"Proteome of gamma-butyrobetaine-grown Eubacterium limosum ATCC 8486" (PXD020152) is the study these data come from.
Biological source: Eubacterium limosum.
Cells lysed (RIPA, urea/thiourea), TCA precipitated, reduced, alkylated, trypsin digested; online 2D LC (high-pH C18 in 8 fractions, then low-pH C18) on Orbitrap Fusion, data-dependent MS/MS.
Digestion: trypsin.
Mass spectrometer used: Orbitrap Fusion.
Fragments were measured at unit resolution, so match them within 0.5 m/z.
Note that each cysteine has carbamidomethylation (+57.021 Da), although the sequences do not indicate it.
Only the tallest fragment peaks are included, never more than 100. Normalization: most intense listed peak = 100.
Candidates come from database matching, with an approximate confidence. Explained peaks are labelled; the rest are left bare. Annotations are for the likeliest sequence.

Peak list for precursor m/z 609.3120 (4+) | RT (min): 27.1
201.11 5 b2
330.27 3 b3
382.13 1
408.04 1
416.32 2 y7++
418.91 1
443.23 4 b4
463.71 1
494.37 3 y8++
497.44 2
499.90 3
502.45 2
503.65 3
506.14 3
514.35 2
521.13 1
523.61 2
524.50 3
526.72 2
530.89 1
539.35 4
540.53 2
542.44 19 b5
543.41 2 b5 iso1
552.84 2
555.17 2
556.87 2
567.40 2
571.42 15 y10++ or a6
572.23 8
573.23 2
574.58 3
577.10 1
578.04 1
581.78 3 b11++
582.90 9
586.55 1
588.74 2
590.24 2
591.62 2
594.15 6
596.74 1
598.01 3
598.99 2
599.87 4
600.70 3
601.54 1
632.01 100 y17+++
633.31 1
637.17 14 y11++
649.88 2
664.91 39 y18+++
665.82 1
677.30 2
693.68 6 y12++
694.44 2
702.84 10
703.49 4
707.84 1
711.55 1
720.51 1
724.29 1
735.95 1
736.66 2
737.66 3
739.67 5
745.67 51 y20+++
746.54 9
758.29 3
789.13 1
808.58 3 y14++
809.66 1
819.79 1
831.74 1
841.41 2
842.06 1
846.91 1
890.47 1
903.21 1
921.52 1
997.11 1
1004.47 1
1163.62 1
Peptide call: AEELVGGYTEIMPGRPTIAHHR [possible, 50%] or AEELVGGYTELMPGRPTIAHHR [possible, 50%]
Observed mass: 2433.219 Da